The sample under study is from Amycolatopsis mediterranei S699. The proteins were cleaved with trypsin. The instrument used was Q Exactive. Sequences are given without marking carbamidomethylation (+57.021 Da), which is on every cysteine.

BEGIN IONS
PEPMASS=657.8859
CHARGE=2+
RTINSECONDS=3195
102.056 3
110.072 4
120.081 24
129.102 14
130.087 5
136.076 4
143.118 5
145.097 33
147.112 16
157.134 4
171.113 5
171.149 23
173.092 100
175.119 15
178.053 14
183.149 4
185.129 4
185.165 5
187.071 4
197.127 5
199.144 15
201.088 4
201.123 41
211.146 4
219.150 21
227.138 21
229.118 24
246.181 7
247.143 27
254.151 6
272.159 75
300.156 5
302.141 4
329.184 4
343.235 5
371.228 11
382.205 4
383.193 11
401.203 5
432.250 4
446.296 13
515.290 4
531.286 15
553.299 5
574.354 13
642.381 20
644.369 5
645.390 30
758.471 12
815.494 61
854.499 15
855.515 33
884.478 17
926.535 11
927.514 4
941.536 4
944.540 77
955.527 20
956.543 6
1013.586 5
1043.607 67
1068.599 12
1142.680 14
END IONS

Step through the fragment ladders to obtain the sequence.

Precursor: m/z 657.8859; charge: 2+; neutral mass: 1313.757 Da.

y-ion ladder, read starting at the C-terminus, from H2O plus a proton (19.018):
y1 147.112: +128.094 = K
y2 246.181: +99.069 = V
y4 446.296: +200.115 = a gap that could be L/I + S, or T + V
y5 574.354: +128.058 = Q
y6 645.390: +71.036 = A
y7 758.471: +113.081 = L/I
y8 815.494: +57.023 = G
y9 944.540: +129.046 = E
y10 1043.607: +99.067 = V
y11 1142.680: +99.073 = V
Last y ion to whole peptide (MH+): 172.08 = a gap that could be A + T

b series, N-terminal residue first, counted from a proton (1.007):
b2 173.092: +172.085 = a gap that could be A + T
b3 272.159: +99.067 = V
b4 371.228: +99.069 = V

So far the sequence reads [172.085]VVEGLAQ[200.115]VK, with masses in place of the unread parts. Any L could be I.

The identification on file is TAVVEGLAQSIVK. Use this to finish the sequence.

TA accounts for the 172.085 gap (calc. 172.085).
SI accounts for the 200.115 gap (calc. 200.116).
Peptide mass: 1313.755 Da (calculated).

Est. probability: 99%
Fragment ions:
y1	147.112
y2	246.181
y4	446.296
y5	574.354
y6	645.390
y7	758.471
y8	815.494
y9	944.540
y10	1043.607
y11	1142.680
b2	173.092
b3	272.159
b4	371.228
y1-H2O	129.102
y1-NH3	130.087
y9-H2O	926.535
y9-NH3	927.514
b3-H2O	254.151
a2	145.097
a4	343.235
internal AV-CO	143.118
internal LA-CO	157.134
internal AV	171.113
internal VV-CO	171.149
internal LA	185.129
internal EG	187.071
internal VV	199.144
internal SI	201.123
internal VE	229.118
internal EGL	300.156
internal QSI	329.184
immonium E	102.056